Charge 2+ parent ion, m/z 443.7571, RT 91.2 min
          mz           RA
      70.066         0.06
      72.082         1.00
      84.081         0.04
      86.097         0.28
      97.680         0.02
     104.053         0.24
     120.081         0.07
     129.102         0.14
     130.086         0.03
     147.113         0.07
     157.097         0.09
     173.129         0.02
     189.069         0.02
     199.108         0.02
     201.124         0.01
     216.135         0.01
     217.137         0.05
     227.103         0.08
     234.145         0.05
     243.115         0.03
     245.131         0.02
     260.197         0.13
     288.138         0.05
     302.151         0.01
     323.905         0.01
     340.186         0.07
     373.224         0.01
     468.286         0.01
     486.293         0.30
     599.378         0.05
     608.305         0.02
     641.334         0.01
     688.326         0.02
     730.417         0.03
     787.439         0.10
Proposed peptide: VGMLPELK
Conf.: secure, 99%
Modifications: none
Calculated monoisotopic mass: 885.4994 Da
Explained intensity: 92%
Cleavages seen: 6 of 7
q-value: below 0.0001
From protein: Uncharacterized protein (LtaPh_2612500, A0A640KK99)
Species: Leishmania tarentolae
Residues the ladder does not order: P5-E6
Ions assigned: immonium V at 72.082, y4 at 486.293, immonium L/I at 86.097, immonium M at 104.053, a2 at 129.102, y2 at 260.197, y7 at 787.439, b2 at 157.097, int. PE at 227.103, int. LPE at 340.186, y1 at 147.113, immonium P at 70.066, y5 at 599.378, b3 at 288.138, int. ML-CO at 217.137, immonium K-NH3 at 84.081, y1-NH3 at 130.086, y6 at 730.417, int. PE-CO at 199.108, int. ML at 245.131, int. GM at 189.069, int. GML at 302.151, y4-H2O at 468.286

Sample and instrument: The study's record names Leishmania tarentolae and Trypanosoma cruzi cruzi. Proteolysis was carried out with trypsin. Mass spectrometer used: Q Exactive.